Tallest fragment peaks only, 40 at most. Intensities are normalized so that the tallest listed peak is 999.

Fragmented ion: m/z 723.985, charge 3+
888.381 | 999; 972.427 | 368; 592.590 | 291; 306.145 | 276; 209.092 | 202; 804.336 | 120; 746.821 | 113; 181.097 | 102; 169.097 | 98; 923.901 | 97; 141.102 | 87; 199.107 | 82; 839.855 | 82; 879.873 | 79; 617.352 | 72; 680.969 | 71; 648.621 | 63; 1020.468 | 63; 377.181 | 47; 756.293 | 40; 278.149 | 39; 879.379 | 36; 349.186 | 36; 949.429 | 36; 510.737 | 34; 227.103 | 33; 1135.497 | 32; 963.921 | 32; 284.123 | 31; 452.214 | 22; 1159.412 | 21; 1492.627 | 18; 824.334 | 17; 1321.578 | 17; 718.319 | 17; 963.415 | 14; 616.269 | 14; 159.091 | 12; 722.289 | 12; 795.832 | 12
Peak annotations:
mz,ion
617.352,y4
949.429,y7
1020.468,y8
510.737,y8++
1135.497,y9
1321.578,y10
718.319,y11++
1492.627,y12
746.821,y12++
804.336,y13++
839.855,y14++
888.381,y15++
923.901,y16++
616.269,y16+++
972.427,y17++
648.621,y17+++
680.969,y18+++
227.103,b2
879.379,y15-H2O++
879.873,y15-NH3++
963.415,y17-H2O++
963.921,y17-NH3++
209.092,b2-H2O
306.145,b3-H2O
377.181,b4-H2O
199.107,a2
141.102,int. PA-CO
169.097,int. PA
284.123,int. PAD
452.214,int. PAPAD
159.091,immonium W
Proposed peptides:
1. EPPAPADGNWDAGC[Carbamidomethyl]DQRWK	very high
Modifications: carbamidomethylation on C14
Intensity explained: 85%
Neutral mass: 2168.933 Da
Residues whose order the peaks leave open: G13-D15, Q16-K19

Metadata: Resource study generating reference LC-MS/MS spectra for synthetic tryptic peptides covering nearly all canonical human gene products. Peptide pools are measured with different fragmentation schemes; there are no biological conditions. The sample: run type: standard. These are HCD spectra. Sample: chemically synthesised peptides.